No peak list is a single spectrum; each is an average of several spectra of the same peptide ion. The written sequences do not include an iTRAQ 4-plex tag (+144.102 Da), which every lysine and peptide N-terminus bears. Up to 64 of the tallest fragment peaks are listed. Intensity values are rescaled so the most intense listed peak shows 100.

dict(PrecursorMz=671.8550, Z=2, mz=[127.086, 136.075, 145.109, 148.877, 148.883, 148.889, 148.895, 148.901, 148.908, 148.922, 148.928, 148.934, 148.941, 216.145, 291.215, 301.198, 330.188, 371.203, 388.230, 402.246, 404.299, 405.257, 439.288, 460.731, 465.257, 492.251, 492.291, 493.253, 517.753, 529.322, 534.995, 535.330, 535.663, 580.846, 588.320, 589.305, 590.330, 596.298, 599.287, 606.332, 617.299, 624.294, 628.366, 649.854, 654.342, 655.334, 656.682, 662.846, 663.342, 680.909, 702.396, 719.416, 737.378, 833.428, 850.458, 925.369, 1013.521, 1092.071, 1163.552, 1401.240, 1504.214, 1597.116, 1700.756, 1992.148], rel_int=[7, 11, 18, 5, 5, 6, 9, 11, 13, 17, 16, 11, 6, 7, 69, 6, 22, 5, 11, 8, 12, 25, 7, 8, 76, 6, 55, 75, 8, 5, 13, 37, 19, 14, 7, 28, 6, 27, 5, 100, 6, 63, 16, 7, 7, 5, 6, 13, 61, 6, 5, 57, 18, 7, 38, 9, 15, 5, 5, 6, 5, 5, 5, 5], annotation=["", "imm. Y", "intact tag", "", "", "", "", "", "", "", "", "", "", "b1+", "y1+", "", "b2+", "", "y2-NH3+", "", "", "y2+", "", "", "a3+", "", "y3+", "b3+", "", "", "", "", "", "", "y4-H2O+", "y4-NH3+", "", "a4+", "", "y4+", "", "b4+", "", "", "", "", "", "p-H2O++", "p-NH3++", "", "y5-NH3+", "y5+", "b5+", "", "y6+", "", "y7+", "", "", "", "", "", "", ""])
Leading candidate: ANYMINSNK (confidence 0.99)
Formula: C52[13C]6H95N15[15N]2O17S
Theoretical neutral mass: 1341.6955 Da
Order not fixed by the main ion series: none

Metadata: The sample was obtained from Plasmodium falciparum. Fragmented by HCD.